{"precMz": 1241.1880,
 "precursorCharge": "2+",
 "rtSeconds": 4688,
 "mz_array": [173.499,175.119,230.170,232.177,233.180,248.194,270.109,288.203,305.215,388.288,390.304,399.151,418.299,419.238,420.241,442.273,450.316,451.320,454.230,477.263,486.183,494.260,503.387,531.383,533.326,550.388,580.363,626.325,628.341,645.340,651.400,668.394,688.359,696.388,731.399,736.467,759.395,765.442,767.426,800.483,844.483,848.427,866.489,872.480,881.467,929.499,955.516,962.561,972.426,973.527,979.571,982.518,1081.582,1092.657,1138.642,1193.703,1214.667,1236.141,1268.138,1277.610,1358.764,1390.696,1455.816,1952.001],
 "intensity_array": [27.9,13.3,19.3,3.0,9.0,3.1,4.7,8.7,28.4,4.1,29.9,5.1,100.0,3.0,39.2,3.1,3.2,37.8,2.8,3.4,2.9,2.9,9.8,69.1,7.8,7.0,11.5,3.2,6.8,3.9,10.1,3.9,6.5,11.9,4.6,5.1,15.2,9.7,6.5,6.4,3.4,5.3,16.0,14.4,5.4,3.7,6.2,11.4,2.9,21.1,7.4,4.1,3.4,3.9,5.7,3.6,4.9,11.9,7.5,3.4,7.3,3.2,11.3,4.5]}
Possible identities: {"[TMTpro]-IIPGDESSNATLLTNAEK[TMTpro]": "99%"}
Calculated monoisotopic mass: 2480.3619 Da
Mass error: -0.2 ppm
Bonds covered: 11 of 17
Residues the ladder does not order: P3-D5, E6-A10
Peaks accounted for: 451.32 -> y(1); 580.36 -> y(2); 651.40 -> y(3); 765.44 -> y(4); 866.49 -> y(5); 979.57 -> y(6); 1092.66 -> y(7); 1193.70 -> y(8); 418.30 -> b(1); 531.38 -> b(2); 800.48 -> b(5); 390.30 -> a(1); 503.39 -> a(2); 270.11 -> internal PGD; 399.15 -> internal PGDE; 486.18 -> internal PGDES; 305.22 -> whole tag

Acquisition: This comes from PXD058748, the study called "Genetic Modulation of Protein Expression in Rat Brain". Organism(s): Rattus norvegicus. Conditions of this sample: material: whole brain. Protease used: trypsin. Spectra from Orbitrap Fusion, fragmentation method HCD.